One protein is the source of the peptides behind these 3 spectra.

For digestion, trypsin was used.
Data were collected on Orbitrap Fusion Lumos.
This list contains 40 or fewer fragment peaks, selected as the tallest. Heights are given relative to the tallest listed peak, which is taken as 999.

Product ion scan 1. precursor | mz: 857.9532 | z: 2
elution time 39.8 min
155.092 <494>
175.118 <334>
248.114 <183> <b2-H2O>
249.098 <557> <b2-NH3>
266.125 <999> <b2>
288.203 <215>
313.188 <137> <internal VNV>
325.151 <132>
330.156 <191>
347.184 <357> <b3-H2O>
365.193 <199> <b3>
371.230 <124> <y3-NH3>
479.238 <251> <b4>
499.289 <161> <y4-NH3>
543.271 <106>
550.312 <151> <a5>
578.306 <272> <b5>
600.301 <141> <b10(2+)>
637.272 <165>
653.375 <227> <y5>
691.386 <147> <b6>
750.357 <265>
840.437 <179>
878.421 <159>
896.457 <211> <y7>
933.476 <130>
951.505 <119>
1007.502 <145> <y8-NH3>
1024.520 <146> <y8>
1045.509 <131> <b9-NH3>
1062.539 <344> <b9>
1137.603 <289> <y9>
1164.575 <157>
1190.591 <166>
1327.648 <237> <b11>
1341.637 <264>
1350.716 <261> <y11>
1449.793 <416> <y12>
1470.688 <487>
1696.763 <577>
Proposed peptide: HQVNVLQNEHQQLK - 99%

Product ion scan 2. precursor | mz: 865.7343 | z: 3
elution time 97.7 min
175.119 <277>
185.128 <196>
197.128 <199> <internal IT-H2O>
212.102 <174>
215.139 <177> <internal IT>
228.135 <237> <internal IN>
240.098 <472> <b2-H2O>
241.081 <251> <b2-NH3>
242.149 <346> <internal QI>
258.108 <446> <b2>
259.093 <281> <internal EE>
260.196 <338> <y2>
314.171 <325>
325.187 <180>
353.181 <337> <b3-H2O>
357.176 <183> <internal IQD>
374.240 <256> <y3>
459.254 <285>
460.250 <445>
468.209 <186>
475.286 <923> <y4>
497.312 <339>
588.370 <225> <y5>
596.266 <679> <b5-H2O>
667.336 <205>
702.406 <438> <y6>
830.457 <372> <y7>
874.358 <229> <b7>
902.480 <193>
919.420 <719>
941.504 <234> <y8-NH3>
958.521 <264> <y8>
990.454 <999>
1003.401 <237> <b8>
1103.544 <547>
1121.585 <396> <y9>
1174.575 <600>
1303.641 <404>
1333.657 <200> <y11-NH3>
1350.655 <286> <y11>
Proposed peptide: EQIQDMEEEINDYQQNITNLK - 99%

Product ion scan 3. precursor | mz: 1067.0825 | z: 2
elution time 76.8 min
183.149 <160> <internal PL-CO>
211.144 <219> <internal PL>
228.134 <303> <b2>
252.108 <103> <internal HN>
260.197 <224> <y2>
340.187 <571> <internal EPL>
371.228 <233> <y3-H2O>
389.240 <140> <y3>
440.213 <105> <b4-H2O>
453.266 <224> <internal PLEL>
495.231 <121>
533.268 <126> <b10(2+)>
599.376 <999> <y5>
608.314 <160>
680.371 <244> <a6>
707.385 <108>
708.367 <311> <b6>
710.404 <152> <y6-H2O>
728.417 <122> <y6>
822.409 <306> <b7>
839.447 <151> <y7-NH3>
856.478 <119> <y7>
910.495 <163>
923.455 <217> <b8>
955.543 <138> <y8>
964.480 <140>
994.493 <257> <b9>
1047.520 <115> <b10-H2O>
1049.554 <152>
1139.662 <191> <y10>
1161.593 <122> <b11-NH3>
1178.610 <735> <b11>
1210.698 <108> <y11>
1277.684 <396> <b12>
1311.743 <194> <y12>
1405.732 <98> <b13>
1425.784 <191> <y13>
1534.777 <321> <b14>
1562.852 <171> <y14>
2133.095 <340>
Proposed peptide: VQTELHNTAALVQEPLELK - 99%

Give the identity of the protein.
Uncharacterized protein (g.23177, A0A1B6F2U8, Cuerna arida).

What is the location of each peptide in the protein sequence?
HQVNVLQNEHQQLK (220-233), EQIQDMEEEINDYQQNITNLK (304-324), VQTELHNTAALVQEPLELK (358-376).

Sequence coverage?
Residue count: 54 covered of 549 total (10%).